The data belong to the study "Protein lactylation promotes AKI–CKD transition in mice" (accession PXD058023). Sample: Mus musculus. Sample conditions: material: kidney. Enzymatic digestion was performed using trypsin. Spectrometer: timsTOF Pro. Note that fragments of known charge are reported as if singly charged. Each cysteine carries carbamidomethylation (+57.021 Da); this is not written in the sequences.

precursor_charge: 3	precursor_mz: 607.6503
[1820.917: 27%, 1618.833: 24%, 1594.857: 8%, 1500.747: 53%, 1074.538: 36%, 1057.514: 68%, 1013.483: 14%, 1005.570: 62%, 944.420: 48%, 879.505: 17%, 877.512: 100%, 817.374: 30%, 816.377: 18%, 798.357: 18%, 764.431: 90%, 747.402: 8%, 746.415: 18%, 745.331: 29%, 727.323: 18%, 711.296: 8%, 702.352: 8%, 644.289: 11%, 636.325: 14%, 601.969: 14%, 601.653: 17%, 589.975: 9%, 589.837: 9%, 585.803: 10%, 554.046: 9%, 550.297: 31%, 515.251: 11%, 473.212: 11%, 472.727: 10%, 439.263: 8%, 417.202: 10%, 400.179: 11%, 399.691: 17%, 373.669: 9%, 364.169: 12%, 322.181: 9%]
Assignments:
  322.181 y2+
  364.169 b6-H2O++
  399.691 b7-H2O++
  400.179 b7-NH3++
  439.263 y6++
  472.727 b8++
  515.251 b4+
  550.297 y4+
  601.653 p-H2O+++
  601.969 p-NH3+++
  636.325 b10++
  644.289 b5+
  727.323 b6-H2O+
  745.331 b6+
  746.415 y5-H2O+
  747.402 y5-NH3+
  764.431 y5+
  798.357 b7-H2O+
  816.377 b7+
  877.512 y6+
  944.420 b8+
  1005.570 y7+
  1057.514 b9+
Peptide: KQEEETAQLK(+86.04)EVFR
Posterior probability: 0.90
Modifications: hydroxyisobutyrylation on K10
Elemental formula: C79H129N21O28
Monoisotopic mass: 1819.9316 Da
Precursor error: -1.4 ppm
Matched intensity: 69%
Bonds covered: 8 of 13
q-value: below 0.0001
Neutral mass: 1819.929 Da